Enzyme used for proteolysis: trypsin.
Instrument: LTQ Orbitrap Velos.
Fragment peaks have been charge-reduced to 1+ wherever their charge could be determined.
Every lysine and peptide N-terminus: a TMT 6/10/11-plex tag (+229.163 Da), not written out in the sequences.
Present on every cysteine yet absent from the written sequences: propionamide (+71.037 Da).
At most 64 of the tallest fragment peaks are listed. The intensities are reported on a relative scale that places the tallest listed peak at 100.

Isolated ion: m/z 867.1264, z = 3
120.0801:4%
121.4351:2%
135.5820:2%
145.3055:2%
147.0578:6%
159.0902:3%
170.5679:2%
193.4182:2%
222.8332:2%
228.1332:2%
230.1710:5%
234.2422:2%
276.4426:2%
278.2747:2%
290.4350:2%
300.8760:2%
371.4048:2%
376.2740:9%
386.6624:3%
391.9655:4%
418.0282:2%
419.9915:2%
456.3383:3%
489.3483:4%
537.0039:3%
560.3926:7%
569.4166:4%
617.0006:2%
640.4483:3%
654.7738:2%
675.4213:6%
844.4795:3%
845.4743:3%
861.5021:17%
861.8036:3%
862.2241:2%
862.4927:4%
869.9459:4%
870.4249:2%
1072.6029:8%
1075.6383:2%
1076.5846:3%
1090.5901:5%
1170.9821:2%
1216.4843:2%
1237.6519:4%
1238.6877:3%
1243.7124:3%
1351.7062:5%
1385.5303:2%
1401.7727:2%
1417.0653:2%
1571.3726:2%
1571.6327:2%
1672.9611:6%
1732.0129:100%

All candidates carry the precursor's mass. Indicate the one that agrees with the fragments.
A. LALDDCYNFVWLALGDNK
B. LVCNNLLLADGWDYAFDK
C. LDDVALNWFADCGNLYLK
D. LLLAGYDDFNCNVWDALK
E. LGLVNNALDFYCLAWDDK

D, which is LLLAGYDDFNCNVWDALK. b and y ions matched: 1 for A, 1 for B, 1 for C, 11 for D and 1 for E.

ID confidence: 99%
Assigned peaks:
- immonium F, 120.0801
- immonium W, 159.0902
- cleaved tag, 230.1710
- y1, 376.2740
- b2, 456.3383
- y3, 560.3926
- b3, 569.4166
- b4, 640.4483
- y4, 675.4213
- y5-17, 844.4795
- y5, 861.5021
- y12^2, 870.4249
- b8-18, 1072.6029
- b8, 1090.5901
- b9, 1237.6519
- b10, 1351.7062